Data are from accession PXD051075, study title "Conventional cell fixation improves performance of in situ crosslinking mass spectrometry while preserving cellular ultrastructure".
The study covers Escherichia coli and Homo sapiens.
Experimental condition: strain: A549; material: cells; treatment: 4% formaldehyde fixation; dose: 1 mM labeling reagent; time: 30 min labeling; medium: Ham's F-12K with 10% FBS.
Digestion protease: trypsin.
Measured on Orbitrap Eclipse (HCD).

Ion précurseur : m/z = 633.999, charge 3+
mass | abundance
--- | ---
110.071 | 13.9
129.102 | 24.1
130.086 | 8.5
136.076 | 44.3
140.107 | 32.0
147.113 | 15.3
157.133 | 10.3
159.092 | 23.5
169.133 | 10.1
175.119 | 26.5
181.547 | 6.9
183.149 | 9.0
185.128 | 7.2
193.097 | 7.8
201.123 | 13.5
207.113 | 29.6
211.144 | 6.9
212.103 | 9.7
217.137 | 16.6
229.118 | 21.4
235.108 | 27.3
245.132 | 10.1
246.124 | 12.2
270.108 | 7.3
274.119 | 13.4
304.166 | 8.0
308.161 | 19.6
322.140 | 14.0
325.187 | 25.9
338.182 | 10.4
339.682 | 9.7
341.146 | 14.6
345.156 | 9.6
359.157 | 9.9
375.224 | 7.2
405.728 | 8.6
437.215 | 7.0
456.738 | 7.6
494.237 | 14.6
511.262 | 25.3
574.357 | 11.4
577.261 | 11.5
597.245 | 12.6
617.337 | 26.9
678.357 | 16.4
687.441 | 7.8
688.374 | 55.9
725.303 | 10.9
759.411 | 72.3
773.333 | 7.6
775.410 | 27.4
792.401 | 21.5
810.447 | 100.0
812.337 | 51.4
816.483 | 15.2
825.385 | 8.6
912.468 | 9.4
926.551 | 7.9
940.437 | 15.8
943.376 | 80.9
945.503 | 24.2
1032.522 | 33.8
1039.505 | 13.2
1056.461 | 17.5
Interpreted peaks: {"110.071": "imm(H)", "129.102": "y1-H2O", "130.086": "y1-NH3", "136.076": "imm(Y)", "147.113": "y1", "212.103": "b4(2+)", "339.682": "b6(2+)", "375.224": "y3", "494.237": "b5", "574.357": "y5", "678.357": "b6", "687.441": "y6", "792.401": "b7", "816.483": "y7"}
Proposed sequence: HGVEAK[Propionyl]NYEEIAKVEK (more likely than not)